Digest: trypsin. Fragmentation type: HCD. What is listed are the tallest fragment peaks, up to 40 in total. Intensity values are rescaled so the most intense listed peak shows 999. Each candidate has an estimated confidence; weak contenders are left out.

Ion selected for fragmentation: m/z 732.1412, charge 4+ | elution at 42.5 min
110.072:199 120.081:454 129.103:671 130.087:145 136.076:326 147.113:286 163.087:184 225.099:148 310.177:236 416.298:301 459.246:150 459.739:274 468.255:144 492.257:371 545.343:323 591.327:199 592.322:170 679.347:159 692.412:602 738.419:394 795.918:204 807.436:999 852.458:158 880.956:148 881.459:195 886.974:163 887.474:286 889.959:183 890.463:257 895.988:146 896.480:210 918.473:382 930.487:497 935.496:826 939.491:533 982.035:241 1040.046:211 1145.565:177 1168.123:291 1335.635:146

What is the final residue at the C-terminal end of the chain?
The residue is lysine (K).

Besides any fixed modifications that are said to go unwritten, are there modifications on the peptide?
No.

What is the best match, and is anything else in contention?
{"VPASHVSAVDSSLRPSISSIQDFEIRK": "99%"}

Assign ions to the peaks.
110.072 (H immonium) | 120.081 (F immonium) | 129.103 (y1-H2O) | 130.087 (y1-NH3) | 147.113 (y1) | 225.099 (int(SH)) | 416.298 (y3) | 459.246 (y7-H2O^2) | 459.739 (y7-NH3^2) | 468.255 (y7^2) | 492.257 (b5) | 545.343 (y4) | 591.327 (b6) | 692.412 (y5) | 795.918 (b16^2) | 807.436 (y6) | 852.458 (b17^2) | 886.974 (b18-H2O^2) | 887.474 (b18-NH3^2) | 918.473 (y7-NH3) | 930.487 (b19-H2O^2) | 935.496 (y7) | 939.491 (b19^2) | 982.035 (y17^2) | 1168.123 (y21^2)

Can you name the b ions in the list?
b5, b6, b16, b17 and b19.

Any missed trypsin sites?
The missed-cleavage count is 1, with no cut after R26.

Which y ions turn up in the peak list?
y1, y3, y4, y5, y6, y7, y17 and y21.

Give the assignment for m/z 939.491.
The identity of the m/z 939.491 peak is b19^2: the first 19 residues (VPASHVSAVDSSLRPSISS), charge 2+.